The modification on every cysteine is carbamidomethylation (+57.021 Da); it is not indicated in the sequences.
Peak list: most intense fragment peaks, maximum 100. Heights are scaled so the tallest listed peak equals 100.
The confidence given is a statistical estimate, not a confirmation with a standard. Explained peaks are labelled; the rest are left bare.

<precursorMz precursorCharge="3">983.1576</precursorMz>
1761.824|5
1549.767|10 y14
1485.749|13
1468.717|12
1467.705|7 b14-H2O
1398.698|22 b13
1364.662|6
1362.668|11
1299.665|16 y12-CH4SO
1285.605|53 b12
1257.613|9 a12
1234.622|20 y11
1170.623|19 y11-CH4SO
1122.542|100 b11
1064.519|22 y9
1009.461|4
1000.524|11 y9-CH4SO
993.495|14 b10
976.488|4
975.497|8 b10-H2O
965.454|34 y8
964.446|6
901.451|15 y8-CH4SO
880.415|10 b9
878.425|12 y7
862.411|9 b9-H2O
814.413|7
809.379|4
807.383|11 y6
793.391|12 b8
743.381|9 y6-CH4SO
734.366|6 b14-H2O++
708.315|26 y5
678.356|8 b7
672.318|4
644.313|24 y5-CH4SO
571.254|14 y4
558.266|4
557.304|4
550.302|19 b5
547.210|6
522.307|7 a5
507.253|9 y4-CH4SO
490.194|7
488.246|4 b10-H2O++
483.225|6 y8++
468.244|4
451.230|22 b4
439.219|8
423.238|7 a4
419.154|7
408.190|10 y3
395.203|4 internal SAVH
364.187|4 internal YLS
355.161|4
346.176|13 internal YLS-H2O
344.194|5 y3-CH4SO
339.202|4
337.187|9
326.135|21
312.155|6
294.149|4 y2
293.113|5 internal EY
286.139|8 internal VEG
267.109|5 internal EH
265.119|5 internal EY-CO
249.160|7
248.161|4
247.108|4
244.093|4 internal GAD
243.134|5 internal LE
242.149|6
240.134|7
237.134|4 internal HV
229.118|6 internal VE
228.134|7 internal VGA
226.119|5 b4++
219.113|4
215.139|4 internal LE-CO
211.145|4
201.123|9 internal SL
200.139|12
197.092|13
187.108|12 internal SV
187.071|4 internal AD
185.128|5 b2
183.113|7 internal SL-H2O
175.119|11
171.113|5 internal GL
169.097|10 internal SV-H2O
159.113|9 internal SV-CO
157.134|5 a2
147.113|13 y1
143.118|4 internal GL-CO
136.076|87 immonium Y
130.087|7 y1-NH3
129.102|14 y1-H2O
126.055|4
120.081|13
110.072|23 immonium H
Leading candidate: LAEHVGADSLEYLSVEGLVSAVHYNM(ox)K
ID confidence: 99%
Elemental formula: C130H203N33O43S
Theoretical neutral mass: 2946.4433 Da
Bonds covered: 20 of 26
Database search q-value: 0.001
Precursor neutral mass: 2946.451 Da
Residues whose order the peaks leave open: L1-A2, E3-H4, G6-A7, S14-E16, G17-L18

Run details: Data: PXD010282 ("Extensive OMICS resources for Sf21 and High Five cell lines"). The study covers Spodoptera frugiperda and Trichoplusia ni. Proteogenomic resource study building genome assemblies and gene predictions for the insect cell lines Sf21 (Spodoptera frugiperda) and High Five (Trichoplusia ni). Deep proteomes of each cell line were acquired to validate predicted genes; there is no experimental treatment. Sample details: strain: Sf21; material: cells; extract: tryptic peptides, high pH reversed-phase prefractionated; method: MaxQuant Andromeda peak list, HCD FTMS. Proteolysis: trypsin. Multiply charged fragments may be listed at their singly charged m/z, since the data were charge-deconvoluted.